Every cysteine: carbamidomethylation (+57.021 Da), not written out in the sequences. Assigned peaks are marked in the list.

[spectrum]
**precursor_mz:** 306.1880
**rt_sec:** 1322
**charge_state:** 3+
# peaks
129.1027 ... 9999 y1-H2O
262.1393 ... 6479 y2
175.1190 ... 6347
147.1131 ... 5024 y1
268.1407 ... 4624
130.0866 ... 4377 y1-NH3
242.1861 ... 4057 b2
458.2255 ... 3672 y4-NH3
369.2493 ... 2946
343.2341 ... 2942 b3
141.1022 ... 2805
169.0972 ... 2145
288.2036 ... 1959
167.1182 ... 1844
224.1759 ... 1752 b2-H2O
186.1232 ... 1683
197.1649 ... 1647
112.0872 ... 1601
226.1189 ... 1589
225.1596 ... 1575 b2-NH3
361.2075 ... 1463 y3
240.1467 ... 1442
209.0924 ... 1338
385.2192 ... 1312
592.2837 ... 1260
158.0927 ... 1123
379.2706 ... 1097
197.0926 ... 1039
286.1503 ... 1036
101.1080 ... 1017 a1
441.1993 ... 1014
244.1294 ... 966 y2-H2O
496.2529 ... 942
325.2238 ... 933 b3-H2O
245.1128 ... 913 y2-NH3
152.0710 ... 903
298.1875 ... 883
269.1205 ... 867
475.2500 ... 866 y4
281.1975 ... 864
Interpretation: KLTVNVDK
Match probability: 0.99
Modified residues: none
Calculated monoisotopic mass: 915.5389 Da
Precursor mass error: +3.5 ppm
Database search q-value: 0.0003
Source protein: Large ribosomal subunit protein uL15 (rplO, A0A0B7GXM8)
Location: 122-129
Observed mass: 915.542 Da
Order not fixed by the main ion series: K1-L2

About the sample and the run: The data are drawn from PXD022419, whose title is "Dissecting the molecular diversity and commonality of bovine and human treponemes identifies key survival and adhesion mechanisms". Sample details: material: cell pellet. Proteolysis was carried out with trypsin. Mass spectrometer: Q Exactive.